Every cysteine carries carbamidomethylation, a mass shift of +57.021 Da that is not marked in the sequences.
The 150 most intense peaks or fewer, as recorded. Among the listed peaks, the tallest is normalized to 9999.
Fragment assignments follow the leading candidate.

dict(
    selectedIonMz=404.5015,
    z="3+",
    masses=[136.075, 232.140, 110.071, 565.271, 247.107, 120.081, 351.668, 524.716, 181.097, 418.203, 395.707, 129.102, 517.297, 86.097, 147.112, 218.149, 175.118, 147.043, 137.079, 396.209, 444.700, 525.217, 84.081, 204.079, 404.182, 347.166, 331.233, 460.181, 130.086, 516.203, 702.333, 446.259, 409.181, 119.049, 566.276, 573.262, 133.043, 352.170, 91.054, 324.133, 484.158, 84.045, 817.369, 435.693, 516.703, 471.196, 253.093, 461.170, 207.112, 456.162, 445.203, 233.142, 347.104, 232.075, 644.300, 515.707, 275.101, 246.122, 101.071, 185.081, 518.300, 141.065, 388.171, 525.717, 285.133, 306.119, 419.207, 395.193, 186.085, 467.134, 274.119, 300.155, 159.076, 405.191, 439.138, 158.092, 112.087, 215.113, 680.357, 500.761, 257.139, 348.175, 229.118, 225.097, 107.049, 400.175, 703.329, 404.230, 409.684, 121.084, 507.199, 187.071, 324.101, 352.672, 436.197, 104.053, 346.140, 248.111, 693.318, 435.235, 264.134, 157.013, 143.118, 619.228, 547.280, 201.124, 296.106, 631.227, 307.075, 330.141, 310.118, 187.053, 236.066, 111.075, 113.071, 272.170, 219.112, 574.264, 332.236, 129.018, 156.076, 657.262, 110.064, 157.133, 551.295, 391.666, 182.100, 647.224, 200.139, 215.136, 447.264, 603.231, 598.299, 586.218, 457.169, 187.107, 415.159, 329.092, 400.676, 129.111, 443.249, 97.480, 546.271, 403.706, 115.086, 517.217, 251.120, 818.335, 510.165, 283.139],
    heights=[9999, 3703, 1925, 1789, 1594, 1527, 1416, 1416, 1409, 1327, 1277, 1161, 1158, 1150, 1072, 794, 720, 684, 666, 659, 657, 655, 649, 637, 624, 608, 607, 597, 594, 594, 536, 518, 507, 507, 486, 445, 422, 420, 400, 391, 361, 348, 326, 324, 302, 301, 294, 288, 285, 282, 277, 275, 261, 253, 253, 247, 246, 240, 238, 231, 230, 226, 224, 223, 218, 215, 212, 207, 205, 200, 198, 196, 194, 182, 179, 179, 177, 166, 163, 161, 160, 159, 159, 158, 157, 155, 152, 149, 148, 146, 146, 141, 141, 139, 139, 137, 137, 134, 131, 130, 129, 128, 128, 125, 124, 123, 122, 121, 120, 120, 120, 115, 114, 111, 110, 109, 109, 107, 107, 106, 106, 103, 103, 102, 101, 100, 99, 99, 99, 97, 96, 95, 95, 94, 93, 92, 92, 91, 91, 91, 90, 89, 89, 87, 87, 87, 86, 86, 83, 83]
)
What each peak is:
mz,ion
175.118,y(1)
232.140,y(2)
347.166,y(3)
418.203,y(4)
565.271,y(5)
283.139,y(5) 2+
702.333,y(6)
351.668,y(6) 2+
409.181,y(7) 2+
444.700,y(8) 2+
524.716,y(9) 2+
324.101,b(2)
510.165,b(4)
647.224,b(5)
158.092,y(1)-NH3
215.113,y(2)-NH3
330.141,y(3)-NH3
400.175,y(7)-H2O 2+
435.693,y(8)-H2O 2+
515.707,y(9)-H2O 2+
516.203,y(9)-NH3 2+
296.106,a(2)
619.228,a(5)
159.076,int(AD-CO)
187.071,int(AD)
204.079,int(CA-CO)
219.112,int(FA)
225.097,int(DH-CO)
232.075,int(CA)
253.093,int(DH)
257.139,int(HF-CO)
285.133,int(HF)
324.133,int(ADH)
347.104,int(CAD)
471.196,int(ADHF)
484.158,int(CADH)
110.071,H immonium
112.087,R-NH3 immonium
120.081,F immonium
129.111,R immonium
133.043,C(cam) immonium
136.075,Y immonium
111.075,H immonium iso1
121.084,F immonium iso1
137.079,Y immonium iso1
233.142,y(2) iso1
348.175,y(3) iso1
352.170,y(6) 2+ iso1
352.672,y(6) 2+ iso2
400.676,y(7)-H2O 2+ iso1
409.684,y(7) 2+ iso1
419.207,y(4) iso1
436.197,y(8)-H2O 2+ iso1
445.203,y(8) 2+ iso1
516.703,y(9)-NH3 2+ iso1
525.217,y(9) 2+ iso1
525.717,y(9) 2+ iso2
566.276,y(5) iso1
703.329,y(6) iso1
Peptide call: YCADHFADGR
Confidence: 99%
Modified residues: only the fixed ones | Formula: C51H70N16O17S | Theoretical neutral mass: 1210.4826 Da | Backbone bonds with an ion: 9 of 9 | Protein: Neurogenic locus notch homolog protein 3 (NOTCH3, Q9UM47) | Species: Homo sapiens | Precursor neutral mass: 1210.483 Da | Stretches of unproven order: none

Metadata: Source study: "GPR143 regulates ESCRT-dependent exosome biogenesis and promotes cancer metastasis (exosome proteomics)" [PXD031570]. Derived from Homo sapiens. Experimental condition: strain: MCF7; material: exosomes. The data come from Q Exactive.